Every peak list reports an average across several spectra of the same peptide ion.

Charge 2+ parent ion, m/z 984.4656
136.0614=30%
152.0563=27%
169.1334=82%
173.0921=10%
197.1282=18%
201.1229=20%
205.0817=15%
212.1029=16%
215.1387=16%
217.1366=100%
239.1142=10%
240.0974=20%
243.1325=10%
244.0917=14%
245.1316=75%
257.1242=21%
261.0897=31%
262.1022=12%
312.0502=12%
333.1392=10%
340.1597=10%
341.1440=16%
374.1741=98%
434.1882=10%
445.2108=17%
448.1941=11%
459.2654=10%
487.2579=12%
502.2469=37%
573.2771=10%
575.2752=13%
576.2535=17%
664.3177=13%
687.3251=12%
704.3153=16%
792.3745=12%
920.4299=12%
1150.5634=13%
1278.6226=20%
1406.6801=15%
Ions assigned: 205.0817 y2, 262.1022 y3, 333.1392 y4, 434.1882 y5, 245.1316 b2, 374.1741 b3, 487.2579 b4, 1150.5634 b10, 1278.6226 b11, 1406.6801 b12, 244.0917 y3-H2O, 217.1366 a2, 459.2654 a4, 173.0921 internal-TA, 215.1387 internal-EI-CO, 243.1325 internal-EI, 257.1242 internal-QQ, 261.0897 internal-ME, 445.2108 internal-MEIA
Rank 1: LMEIAQQQHAQQQTAGAD
Estimated confidence: secure, 99%
Mods: none
Calculated mass: 1966.9167 Da
Matched intensity: 55%
Organism: Escherichia coli
Order taken from the database: L1-M2, A5-A10, A17-D18

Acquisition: Sample species: Escherichia coli. Note that fragmentation was by HCD.